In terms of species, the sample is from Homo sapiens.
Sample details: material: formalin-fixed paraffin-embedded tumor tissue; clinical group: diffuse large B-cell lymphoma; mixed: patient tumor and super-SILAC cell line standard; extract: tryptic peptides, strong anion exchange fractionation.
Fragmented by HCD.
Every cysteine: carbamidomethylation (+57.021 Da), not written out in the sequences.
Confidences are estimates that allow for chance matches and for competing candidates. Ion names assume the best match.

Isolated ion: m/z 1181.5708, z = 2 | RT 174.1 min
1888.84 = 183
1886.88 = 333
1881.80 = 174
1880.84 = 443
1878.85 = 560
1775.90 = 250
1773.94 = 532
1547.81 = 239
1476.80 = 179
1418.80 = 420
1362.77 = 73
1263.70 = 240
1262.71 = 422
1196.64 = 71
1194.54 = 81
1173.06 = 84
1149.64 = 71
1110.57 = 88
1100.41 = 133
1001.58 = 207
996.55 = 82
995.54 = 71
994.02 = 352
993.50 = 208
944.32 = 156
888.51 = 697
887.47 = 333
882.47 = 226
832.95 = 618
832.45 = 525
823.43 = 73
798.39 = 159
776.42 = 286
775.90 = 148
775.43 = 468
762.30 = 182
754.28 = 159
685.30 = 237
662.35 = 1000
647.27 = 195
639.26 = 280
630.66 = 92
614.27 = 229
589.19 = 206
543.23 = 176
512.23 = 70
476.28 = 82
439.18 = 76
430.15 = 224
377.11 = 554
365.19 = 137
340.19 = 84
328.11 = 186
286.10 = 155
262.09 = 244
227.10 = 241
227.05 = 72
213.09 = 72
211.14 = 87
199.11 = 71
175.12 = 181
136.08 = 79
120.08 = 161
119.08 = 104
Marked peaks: 175.12 is y1 +R | 476.28 is y4 +STL | 662.35 is y6 +GE | 775.43 is y7 +I | 888.51 is y8 +L | 1001.58 is y9 +I | 1262.71 is y11 +NF | 1418.80 is y13 +GV | 1547.81 is y14 +E | 1773.94 is y16 +PE | 887.47 is y16^2+ | 993.50 is y18^2+ +PD | 262.09 is b2 +TC | 377.11 is b3 +D | 589.19 is b5 +PD | 944.32 is b8 +PEE | 1100.41 is b10 +GV | 1886.88 is b17 | 1173.06 is precursor-NH3^2+ | 199.11 is int(PE-CO) | 213.09 is int(DP) | 227.10 is int(PE) | 328.11 is int(DPD) | 439.18 is int(PDPE) | 512.23 is int(PEEGV) | 120.08 is imm(F)
Proposed sequence: TCDPDPEEGVNFILIGESTLR
How sure: near certain
Close rivals: none in contention
Mods: only the fixed ones | Chemical formula: C101H160N26O37S | Monoisotopic mass: 2361.1158 Da | Mass error: +4.7 ppm | Intensity explained: 50% | Bonds covered: 12 of 20 | Protein: Complement receptor type 2 (CR2, P20023) | Protein positions: 304-324 | Taxon: Homo sapiens | Neutral mass: 2361.127 Da | Residues whose order the peaks leave open: T1-C2, P4-D5, P6-E7, G9-V10, N11-F12, G16-E17, S18-L20